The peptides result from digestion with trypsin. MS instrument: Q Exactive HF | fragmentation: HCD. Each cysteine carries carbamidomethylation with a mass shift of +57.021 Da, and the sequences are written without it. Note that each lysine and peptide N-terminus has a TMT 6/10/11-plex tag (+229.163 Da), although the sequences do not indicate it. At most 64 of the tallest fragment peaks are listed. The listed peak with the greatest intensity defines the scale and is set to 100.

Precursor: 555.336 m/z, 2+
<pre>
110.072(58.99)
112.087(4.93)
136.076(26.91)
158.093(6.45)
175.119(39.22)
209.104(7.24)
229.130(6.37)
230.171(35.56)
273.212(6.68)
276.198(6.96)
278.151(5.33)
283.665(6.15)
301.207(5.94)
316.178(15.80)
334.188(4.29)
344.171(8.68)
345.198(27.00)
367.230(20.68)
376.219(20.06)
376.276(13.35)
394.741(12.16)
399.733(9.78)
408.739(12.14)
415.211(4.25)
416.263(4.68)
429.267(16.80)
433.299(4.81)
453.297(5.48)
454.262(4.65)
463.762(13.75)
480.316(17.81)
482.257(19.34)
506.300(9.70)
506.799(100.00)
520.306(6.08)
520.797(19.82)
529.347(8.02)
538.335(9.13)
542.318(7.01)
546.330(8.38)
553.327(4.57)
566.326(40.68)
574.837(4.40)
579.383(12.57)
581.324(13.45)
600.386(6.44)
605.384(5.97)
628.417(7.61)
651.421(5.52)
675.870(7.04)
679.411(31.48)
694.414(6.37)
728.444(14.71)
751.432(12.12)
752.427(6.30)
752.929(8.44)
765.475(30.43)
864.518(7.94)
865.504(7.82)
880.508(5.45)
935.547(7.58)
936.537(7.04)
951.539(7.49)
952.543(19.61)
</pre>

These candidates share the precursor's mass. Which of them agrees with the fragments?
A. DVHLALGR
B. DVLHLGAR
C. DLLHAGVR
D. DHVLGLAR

The answer is D. Compare the matched b and y ions: 8 for A, 8 for B, 4 for C and 13 for D.

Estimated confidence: 99%
Fragment annotation: Imm-H at 110.072 | y1 at 175.119 | intact tag at 230.171 | y7 at 765.475 | b1 at 345.198 | b5^2 at 376.219 | b2 at 482.257 | b3 at 581.324 | b5 at 751.432 | precursor-H2O^2 at 546.330 | y5 at 529.347 | b6 at 864.518 | y6 at 628.417 | b7 at 935.547 | y1-NH3 at 158.093 | y2-NH3 at 229.130 | b4 at 694.414 | Imm-R-NH3 at 112.087 | y4 at 416.263 | a2 at 454.262 | a3 at 553.327